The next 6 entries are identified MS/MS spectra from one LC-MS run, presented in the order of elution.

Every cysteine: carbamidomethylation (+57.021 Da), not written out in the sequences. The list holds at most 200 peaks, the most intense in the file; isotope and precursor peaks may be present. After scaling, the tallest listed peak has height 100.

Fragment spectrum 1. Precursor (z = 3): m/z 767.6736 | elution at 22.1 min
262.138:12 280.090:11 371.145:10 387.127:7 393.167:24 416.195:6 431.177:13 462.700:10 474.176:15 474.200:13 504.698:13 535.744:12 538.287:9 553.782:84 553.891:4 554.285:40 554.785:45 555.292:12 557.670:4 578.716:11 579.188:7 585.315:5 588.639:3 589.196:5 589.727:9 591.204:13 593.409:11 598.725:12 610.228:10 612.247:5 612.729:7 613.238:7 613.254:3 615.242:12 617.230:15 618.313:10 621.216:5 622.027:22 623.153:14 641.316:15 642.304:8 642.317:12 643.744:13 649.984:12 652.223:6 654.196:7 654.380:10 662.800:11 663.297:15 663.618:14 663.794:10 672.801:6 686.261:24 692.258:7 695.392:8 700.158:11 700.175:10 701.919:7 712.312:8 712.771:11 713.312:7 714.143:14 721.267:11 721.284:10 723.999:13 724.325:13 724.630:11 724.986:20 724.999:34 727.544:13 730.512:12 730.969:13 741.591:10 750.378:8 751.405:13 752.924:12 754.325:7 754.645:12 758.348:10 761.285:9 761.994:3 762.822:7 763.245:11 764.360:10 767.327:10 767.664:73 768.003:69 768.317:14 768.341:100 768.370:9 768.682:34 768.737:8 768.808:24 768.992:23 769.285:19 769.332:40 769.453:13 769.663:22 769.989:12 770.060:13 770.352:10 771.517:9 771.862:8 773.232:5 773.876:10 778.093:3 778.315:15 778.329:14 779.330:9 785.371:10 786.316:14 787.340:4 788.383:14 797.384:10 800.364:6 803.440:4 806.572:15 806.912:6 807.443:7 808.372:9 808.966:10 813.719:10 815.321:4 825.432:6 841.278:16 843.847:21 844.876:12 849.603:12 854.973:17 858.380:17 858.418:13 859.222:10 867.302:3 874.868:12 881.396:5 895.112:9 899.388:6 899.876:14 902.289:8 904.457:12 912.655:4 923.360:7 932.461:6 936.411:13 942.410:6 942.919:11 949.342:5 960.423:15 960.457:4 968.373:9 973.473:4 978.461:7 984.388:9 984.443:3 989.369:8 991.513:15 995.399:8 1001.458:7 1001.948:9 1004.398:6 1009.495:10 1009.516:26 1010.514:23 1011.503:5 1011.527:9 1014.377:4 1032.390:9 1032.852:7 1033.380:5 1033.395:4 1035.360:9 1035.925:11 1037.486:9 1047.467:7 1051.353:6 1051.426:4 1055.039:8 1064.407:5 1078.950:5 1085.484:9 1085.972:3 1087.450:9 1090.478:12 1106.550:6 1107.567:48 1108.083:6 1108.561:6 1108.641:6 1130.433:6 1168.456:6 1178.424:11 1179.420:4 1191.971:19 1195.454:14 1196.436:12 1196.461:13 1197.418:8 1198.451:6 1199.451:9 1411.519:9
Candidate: MPACEPVCSYPPSIAHGHYK
How sure: fairly confident
Calculated monoisotopic mass: 2300.0177 Da
Explained intensity: 16%
Cleavages seen: 10 of 19
Annotated peaks: 553.782 y10²⁺, 554.785 y10²⁺ M+2, 554.285 y10²⁺ M+1, 1009.516 y9, 686.261 b6, 1010.514 y9 M+1, 991.513 y9-H2O, 641.316 y5, 1195.454 b10, 723.999 y19³⁺, 1196.461 b10 M+1, 642.317 y5 M+1, 1085.484 y19²⁺, 808.372 y14²⁺, 1032.390 b9, 1001.458 y17²⁺, 1106.550 y10, 899.388 b16²⁺, 825.432 y7, 1004.398 a9, 589.196 b5, 1014.377 b9-H2O, 1033.395 b9 M+1, 761.994 precursor-NH3³⁺

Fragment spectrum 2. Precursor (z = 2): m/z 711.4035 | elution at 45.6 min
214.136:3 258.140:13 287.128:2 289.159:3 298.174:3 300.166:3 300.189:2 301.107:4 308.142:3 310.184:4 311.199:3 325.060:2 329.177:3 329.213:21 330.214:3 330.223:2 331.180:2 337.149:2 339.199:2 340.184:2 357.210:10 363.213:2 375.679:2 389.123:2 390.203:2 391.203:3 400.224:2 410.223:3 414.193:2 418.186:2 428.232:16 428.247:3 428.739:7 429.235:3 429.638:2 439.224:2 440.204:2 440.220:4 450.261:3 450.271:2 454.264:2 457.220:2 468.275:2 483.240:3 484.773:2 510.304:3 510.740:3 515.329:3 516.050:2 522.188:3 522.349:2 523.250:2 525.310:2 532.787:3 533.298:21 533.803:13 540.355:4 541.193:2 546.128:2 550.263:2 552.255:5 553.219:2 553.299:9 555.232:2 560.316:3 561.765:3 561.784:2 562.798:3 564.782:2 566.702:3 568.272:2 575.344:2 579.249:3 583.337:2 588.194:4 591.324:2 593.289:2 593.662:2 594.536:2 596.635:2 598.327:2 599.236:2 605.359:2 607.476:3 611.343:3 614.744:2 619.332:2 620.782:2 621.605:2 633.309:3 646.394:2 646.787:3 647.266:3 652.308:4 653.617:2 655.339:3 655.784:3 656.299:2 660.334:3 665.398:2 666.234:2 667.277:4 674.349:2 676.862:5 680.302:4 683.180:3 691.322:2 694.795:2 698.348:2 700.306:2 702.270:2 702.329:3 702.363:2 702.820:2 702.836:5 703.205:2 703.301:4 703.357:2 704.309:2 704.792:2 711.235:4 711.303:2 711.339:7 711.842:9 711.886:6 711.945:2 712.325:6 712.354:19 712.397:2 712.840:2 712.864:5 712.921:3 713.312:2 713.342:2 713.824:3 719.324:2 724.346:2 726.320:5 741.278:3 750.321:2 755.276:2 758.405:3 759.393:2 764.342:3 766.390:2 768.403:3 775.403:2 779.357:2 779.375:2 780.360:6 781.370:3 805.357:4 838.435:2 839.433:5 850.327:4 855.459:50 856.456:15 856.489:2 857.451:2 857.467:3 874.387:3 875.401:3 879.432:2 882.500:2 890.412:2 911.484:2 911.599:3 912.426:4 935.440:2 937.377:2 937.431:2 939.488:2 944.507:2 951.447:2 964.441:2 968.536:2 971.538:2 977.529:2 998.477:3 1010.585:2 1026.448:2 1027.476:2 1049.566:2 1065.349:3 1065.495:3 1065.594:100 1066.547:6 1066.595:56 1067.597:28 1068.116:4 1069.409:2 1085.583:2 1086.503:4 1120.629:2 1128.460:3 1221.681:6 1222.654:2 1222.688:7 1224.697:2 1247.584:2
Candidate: TVGVPLPQDVIQR
How sure: confident
Calculated monoisotopic mass: 1420.8038 Da
Explained intensity: 43%
Cleavages seen: 7 of 12
Annotated peaks: 1065.594 y9, 1066.595 y9 M+1, 855.459 y7, 1067.597 y9 M+2, 533.298 y9²⁺, 329.213 a4, 428.232 y7²⁺, 856.456 y7 M+1, 533.803 y9²⁺ M+1, 258.140 b3, 357.210 b4, 1222.688 y11 M+1, 1221.681 y11, 758.405 y6, 515.329 y4, 611.343 y11²⁺, 330.214 a4 M+1, 857.467 y7 M+2, 968.536 y8, 484.773 y8²⁺, 838.435 y7-NH3, 339.199 b4-H2O, 646.394 b7-H2O, 454.264 b5

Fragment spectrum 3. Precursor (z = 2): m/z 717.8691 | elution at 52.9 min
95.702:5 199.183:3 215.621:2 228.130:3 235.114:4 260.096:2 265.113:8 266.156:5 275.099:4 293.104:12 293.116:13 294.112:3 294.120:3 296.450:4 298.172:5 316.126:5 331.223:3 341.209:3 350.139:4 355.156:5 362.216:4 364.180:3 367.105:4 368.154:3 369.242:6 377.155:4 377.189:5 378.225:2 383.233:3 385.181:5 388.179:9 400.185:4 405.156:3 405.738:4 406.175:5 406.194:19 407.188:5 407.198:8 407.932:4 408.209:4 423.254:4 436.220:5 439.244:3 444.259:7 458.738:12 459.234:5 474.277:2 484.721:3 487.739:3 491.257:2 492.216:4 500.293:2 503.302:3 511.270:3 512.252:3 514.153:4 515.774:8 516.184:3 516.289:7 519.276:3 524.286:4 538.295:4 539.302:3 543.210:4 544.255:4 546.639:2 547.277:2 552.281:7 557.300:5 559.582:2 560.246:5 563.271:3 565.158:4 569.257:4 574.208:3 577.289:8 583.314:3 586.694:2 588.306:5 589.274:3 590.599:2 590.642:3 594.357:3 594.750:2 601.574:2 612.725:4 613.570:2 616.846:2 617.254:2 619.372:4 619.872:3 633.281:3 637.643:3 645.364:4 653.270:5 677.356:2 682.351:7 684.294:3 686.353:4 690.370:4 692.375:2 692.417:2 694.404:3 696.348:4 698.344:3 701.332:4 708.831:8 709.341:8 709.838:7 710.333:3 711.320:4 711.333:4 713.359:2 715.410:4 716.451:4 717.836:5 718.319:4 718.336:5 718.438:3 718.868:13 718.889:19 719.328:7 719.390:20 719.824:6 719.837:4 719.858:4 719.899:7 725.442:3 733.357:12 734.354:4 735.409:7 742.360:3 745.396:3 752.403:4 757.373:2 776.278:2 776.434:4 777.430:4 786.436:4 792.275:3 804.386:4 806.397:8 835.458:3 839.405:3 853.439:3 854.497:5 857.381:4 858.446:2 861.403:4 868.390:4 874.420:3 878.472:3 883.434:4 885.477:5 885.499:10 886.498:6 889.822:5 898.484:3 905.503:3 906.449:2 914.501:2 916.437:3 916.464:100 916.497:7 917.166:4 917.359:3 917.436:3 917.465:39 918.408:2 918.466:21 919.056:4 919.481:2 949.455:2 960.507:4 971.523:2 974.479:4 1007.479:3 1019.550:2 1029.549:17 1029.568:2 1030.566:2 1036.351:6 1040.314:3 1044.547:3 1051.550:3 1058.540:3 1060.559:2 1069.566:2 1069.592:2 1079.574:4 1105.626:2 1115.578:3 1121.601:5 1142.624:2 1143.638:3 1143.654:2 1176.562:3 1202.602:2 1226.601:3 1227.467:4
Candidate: EYLIPELSSEVR
How sure: fairly confident
Calculated monoisotopic mass: 1433.7402 Da
Explained intensity: 21%
Cleavages seen: 5 of 11
Annotated peaks: 916.464 y8, 406.194 b3, 1029.549 y9, 293.116 b2, 458.738 y8²⁺, 388.179 b3-H2O, 407.198 b3 M+1, 577.289 y5, 265.113 a2, 690.370 y6, 275.099 b2-H2O, 294.120 b2 M+1, 519.276 b4, 1142.624 y10, 858.446 b7

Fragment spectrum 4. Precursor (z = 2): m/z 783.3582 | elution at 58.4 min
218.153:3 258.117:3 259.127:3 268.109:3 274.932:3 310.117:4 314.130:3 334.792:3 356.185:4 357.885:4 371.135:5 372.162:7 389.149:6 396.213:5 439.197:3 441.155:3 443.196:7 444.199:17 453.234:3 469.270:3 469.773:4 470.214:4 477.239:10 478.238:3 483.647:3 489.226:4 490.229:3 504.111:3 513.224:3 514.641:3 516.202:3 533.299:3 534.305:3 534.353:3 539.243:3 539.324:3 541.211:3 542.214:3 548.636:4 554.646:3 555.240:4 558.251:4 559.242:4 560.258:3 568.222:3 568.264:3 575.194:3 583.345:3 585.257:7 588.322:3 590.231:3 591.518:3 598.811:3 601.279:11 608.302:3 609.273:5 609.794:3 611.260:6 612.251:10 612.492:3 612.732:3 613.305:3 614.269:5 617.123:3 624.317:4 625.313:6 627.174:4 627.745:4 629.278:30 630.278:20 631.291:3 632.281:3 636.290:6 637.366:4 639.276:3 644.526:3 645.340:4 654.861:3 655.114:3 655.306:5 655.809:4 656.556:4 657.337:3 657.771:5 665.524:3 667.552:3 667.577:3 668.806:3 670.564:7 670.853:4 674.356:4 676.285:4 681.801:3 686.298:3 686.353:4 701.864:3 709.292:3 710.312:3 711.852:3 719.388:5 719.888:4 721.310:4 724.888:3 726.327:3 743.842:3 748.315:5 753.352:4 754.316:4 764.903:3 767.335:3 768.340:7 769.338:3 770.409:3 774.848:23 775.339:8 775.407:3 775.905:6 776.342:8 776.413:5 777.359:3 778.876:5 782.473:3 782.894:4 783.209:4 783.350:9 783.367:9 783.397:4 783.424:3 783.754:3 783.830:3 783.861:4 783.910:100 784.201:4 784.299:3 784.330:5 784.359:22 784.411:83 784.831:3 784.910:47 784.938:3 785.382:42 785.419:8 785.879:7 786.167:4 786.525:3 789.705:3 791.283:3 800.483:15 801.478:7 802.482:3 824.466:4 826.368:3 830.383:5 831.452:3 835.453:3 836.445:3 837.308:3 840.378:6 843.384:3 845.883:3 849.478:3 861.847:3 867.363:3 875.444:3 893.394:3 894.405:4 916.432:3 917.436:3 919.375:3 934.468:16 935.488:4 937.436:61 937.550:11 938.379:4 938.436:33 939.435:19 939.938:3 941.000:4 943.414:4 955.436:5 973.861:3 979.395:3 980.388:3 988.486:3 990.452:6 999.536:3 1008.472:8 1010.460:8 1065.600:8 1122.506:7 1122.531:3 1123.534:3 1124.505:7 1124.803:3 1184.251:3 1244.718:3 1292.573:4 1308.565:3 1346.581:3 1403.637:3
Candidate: WAWNAPSEFCLGK
How sure: confident
Calculated monoisotopic mass: 1564.7133 Da
Explained intensity: 24%
Cleavages seen: 8 of 12
Annotated peaks: 937.436 y8, 938.436 y8 M+1, 629.278 b5, 774.848 precursor-NH3²⁺, 630.278 b5 M+1, 939.435 y8 M+2, 444.199 b3, 601.279 a5, 477.239 y4, 612.251 b5-NH3, 1008.472 y9, 443.196 int. AWNA, 372.162 int. AWN, 1122.506 y10, 840.378 y7, 990.452 y9-H2O, 611.260 b5-H2O, 624.317 y5, 753.352 y6, 541.211 b4-NH3, 258.117 b2, 681.801 y12-NH3²⁺, 726.327 b6, 314.130 int. PSE, 478.238 y4 M+1, 709.292 b6-NH3

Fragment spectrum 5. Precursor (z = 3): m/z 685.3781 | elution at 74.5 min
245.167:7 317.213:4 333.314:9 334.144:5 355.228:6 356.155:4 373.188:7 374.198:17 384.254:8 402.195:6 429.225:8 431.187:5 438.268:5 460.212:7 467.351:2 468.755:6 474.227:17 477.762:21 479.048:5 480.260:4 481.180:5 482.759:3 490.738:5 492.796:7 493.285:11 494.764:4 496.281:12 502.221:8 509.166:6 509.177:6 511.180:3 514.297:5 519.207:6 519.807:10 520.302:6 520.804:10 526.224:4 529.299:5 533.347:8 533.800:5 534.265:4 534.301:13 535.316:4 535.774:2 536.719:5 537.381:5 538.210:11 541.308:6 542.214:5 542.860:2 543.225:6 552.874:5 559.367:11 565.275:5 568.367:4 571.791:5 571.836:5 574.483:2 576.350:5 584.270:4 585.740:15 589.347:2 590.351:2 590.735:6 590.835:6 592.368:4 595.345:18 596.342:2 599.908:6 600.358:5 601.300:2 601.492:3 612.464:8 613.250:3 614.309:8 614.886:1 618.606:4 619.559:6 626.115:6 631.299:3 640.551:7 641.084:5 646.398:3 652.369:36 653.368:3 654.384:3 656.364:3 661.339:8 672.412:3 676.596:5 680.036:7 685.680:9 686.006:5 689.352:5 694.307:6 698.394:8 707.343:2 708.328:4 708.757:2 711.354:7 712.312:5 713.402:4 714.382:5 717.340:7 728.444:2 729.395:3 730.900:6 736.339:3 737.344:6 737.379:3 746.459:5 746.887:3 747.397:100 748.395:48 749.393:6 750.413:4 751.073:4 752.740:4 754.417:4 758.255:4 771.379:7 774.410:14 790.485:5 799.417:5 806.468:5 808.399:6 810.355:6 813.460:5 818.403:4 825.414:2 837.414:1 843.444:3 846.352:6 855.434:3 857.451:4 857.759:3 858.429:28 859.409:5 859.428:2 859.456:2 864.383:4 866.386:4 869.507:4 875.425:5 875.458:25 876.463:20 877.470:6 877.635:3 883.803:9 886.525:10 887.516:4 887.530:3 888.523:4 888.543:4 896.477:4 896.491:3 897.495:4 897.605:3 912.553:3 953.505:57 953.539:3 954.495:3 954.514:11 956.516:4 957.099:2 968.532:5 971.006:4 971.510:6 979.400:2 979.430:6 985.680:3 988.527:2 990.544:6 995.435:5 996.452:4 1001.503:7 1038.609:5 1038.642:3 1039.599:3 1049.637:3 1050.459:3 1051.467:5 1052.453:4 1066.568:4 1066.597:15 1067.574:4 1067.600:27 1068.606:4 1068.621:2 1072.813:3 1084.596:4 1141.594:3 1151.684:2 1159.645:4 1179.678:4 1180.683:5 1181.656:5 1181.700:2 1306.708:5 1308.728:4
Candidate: KGPNVVGPFGLLQPFADAVK
How sure: fairly confident
Calculated monoisotopic mass: 2053.1360 Da
Explained intensity: 37%
Cleavages seen: 10 of 19
Annotated peaks: 747.397 y7, 953.505 b10, 748.395 y7 M+1, 652.369 b7, 858.429 y8-NH3, 875.458 y8, 876.463 y8 M+1, 595.345 b6, 374.198 y7²⁺, 1066.597 b11, 496.281 b5, 954.514 b10 M+1, 429.225 y8-H2O²⁺, 502.221 int. PFADA, 971.510 y9-NH3, 877.470 y8 M+2, 355.228 int. LLQ, 468.755 b10-NH3²⁺, 749.393 y7 M+2, 533.800 b11²⁺, 431.187 int. PFAD, 1180.683 b12 M+1, 317.213 y3, 857.451 y8-H2O, 896.477 b18-NH3²⁺, 1179.678 b12, 494.764 y9²⁺, 1084.596 y10-NH3, 653.368 b7 M+1, 954.495 b19²⁺, 729.395 y7-H2O, 896.491 b9, 1141.594 y11-NH3, 656.364 int. PFGLLQ, 1151.684 a12, 596.342 b6 M+1, 988.527 y9, 859.428 y8-NH3 M+1

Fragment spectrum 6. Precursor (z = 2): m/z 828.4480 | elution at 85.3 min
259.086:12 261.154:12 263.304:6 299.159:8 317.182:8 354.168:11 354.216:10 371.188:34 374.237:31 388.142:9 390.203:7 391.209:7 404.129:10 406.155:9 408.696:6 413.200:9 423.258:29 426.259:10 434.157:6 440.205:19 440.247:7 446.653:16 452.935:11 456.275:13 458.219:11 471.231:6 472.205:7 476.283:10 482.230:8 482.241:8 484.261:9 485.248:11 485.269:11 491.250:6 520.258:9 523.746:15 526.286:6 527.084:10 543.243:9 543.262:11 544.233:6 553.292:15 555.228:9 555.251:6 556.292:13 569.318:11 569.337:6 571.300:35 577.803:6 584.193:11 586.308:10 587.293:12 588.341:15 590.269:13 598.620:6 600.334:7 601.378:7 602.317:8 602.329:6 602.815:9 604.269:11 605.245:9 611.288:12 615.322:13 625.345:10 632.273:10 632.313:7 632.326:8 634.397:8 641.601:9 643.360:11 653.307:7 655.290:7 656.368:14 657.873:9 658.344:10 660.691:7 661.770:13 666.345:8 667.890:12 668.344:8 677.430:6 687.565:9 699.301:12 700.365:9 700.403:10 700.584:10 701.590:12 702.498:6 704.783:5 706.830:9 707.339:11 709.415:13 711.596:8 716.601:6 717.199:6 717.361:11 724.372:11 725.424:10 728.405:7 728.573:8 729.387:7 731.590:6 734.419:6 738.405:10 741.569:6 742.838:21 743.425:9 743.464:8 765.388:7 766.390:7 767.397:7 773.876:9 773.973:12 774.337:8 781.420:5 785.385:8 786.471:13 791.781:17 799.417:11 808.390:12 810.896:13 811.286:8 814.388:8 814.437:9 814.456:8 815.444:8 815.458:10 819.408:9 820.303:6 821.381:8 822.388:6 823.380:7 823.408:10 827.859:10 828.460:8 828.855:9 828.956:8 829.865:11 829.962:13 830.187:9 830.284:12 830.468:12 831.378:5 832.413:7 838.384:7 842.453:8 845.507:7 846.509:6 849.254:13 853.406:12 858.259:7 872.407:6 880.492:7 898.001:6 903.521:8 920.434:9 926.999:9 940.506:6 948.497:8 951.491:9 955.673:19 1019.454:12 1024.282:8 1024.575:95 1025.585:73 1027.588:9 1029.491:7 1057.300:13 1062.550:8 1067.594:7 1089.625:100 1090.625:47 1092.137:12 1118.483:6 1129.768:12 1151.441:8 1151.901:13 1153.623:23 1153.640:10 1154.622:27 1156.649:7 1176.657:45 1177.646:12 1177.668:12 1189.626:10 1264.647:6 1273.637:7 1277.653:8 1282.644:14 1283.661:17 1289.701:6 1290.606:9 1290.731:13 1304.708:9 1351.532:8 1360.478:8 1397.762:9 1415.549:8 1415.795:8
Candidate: FLLEEPLPFFYLK
How sure: fairly confident
Calculated monoisotopic mass: 1654.9011 Da
Explained intensity: 17%
Cleavages seen: 7 of 12
Annotated peaks: 1024.575 y8, 1025.585 y8 M+1, 374.237 b3, 423.258 y3, 1154.622 y9 M+1, 1153.623 y9, 553.292 y4-NH3, 1282.644 y10, 261.154 b2, 485.269 b4-H2O, 814.437 y6, 700.365 y5-NH3, 815.444 y6 M+1, 632.326 b5, 842.453 b7, 814.456 a7, 729.387 b6, 1264.647 y10-H2O

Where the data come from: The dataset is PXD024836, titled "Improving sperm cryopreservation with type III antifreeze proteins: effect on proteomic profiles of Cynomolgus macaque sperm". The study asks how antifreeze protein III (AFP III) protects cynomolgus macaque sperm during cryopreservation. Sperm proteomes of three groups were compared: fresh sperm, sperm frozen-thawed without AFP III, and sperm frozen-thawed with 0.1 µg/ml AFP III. The sample: organism: Macaca fascicularis; material: sperm. The protease here was trypsin. Run on timsTOF Pro.